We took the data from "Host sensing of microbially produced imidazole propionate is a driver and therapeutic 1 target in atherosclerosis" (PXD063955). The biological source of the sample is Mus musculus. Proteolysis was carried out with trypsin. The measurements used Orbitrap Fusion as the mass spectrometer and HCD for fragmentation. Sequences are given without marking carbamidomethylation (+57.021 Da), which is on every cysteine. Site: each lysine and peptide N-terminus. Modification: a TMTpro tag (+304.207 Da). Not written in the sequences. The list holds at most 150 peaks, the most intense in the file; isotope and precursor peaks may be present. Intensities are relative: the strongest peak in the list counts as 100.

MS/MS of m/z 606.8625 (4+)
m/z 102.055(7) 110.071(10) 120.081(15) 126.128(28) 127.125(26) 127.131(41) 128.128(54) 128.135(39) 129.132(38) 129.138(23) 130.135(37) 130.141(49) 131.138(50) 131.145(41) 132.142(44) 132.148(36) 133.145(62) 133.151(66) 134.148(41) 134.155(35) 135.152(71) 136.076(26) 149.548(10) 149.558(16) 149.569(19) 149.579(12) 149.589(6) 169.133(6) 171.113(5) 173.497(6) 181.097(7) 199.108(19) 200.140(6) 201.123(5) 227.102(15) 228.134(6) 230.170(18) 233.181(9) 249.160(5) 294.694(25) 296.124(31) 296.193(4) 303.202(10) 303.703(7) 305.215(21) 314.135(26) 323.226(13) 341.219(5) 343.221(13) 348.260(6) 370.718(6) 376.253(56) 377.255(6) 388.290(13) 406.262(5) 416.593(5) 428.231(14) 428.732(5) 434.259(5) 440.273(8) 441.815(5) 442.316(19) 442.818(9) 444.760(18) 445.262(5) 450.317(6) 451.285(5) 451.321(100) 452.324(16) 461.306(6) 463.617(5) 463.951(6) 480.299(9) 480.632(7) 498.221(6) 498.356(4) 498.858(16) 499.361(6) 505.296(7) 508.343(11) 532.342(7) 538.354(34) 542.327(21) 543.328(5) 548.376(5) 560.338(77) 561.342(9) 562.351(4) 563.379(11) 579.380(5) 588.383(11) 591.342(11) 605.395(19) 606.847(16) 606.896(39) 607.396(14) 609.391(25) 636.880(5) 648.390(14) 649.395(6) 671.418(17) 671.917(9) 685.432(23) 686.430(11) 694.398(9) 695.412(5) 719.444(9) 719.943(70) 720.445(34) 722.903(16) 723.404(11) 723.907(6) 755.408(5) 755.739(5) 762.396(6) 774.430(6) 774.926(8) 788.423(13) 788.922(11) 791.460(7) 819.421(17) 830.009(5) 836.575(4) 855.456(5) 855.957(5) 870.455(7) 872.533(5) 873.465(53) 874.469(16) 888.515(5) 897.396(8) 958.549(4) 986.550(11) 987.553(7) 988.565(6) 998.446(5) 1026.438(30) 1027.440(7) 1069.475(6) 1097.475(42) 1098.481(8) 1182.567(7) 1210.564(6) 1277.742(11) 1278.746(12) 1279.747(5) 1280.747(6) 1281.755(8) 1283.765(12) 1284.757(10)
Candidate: APSPTDLPESEIKK
P(correct): 0.99
PTMs: only the fixed ones
Formula: C90[13C]21H185N19[15N]6O33
Share of listed intensity explained: 59%
Backbone bonds with an ion: 9 of 13
Order not shown by the fragments: P2-S3, P4-D6, E9-S10
Peak identities: 451.321: y1; 560.338: b3; 135.152: reporter ion; 719.943: y7^2; 133.151: reporter ion; 133.145: reporter ion; 376.253: b1; 128.128: reporter ion; 873.465: b6; 131.138: reporter ion; 130.141: reporter ion; 132.142: reporter ion; 134.148: reporter ion; 127.131: reporter ion; 131.145: reporter ion; 128.135: reporter ion; 129.132: reporter ion; 130.135: reporter ion; 132.148: reporter ion; 134.155: reporter ion; 720.445: y7^2 13C; 296.124: PTD-H2O internal; 126.128: reporter ion; 314.135: PTD internal; 127.125: reporter ion; 129.138: reporter ion; 305.215: whole tag; 542.327: b3-H2O; 442.316: y2^2; 671.418: y6^2; 874.469: b6 13C; 498.858: y3^2; 452.324: y1 13C; 563.379: y4^2; 986.550: b7; 442.818: y2^2 13C; 561.342: b3 13C; 671.917: y6^2 13C; 480.299: y7^3; 480.632: y7^3 13C; 532.342: a3; 102.055: imm(E); 987.553: b7 13C; 499.361: y3^2 13C; 348.260: a1; 988.565: PESEIK internal; 498.221: PSPTD internal; 377.255: b1 13C; 543.328: b3-H2O 13C; 855.456: b6-H2O; 958.549: a7